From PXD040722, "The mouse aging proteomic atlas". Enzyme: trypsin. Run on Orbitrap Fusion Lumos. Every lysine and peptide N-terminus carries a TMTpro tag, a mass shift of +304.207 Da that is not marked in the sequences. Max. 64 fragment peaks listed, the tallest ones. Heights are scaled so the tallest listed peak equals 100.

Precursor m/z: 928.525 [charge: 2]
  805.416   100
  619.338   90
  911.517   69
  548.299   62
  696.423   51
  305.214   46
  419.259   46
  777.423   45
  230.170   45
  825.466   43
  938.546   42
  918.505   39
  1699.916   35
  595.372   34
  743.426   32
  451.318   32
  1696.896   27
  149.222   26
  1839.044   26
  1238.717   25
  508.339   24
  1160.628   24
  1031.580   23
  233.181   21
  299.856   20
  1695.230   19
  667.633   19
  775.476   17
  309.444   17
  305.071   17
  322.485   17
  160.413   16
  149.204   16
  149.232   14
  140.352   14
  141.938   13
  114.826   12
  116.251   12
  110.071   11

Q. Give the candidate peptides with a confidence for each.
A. NEAWILETSGK
Confidence in the match: 0.99

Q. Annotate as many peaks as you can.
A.
intact tag	305.214
b(1)	419.259
y(1)	451.318
y(2)	508.339
b(2)	548.299
y(3)	595.372
b(3)	619.338
y(4)	696.423
a(4)	777.423
b(4)	805.416
y(5)	825.466
b(5)	918.505
y(6)	938.546
b(6)	1031.580
b(7)	1160.628

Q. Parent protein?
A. Secernin-3 (Scrn3, Q3TMH2), residues 161 to 171.

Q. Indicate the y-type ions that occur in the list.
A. y1, y2, y3, y4, y5 and y6.